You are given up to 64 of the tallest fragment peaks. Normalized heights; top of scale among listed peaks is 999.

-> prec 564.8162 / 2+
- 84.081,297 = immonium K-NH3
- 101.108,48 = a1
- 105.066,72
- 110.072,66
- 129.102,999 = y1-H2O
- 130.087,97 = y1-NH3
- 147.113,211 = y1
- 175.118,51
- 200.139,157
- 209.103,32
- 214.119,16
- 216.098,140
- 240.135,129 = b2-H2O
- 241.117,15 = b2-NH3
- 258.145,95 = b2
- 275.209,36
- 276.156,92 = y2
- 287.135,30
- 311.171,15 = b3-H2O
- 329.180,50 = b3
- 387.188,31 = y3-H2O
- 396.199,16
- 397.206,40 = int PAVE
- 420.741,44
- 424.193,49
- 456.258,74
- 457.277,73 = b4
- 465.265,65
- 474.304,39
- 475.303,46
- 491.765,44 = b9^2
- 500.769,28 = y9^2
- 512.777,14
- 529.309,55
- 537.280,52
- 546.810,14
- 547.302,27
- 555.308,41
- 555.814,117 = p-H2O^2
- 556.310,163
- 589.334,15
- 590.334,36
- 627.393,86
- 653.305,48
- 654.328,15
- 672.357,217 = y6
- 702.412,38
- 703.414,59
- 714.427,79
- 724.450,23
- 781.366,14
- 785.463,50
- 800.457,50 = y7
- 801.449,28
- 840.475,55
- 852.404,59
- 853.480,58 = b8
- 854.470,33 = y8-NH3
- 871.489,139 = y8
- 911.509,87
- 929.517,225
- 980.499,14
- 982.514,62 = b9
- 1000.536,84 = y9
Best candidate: KEAKPAVEQ[+0.9840]K (confidence 99%)
Modifications: deamidation on Q9
Molecular formula: C49H85N13O17
Calculated mass: 1127.6186 Da
Precursor error: -0.7 ppm
Matched intensity: 58%
Bond coverage: 6 of 9
Observed mass: 1127.618 Da

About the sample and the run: The proteins underwent trypsin digestion.